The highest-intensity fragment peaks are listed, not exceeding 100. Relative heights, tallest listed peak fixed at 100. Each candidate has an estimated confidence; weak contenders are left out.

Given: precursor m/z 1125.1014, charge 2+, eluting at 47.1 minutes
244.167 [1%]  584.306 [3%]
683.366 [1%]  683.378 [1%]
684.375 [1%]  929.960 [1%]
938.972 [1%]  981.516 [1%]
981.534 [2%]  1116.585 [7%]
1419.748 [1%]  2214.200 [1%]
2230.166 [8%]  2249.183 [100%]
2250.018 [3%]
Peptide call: ENLNIVFTSIHGTTYTTIPK, probability 90%
Molecular formula: C102H161N25O32
Share of listed intensity explained: 87%
Backbone bonds with an ion: 5 of 19
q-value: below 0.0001
Observed mass: 2248.188 Da
Assigned peaks: 244.167 [y2] | 981.534 [y9] | 1419.748 [y13] | 584.306 [b5] | 683.378 [b6] | 1116.585 [parent-NH3^2] | 2249.183 [parent]

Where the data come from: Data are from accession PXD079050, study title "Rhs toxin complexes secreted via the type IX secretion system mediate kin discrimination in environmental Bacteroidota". Sample species: Chryseobacterium nematophagum. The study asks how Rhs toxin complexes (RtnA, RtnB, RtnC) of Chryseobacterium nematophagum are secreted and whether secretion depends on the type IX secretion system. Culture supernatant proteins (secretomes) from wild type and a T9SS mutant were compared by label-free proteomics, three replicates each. Sample conditions: material: culture supernatant (secreted proteins); time: overnight culture; extract: TCA precipitation. The enzyme used for digestion was trypsin. These spectra were measured on timsTOF HT.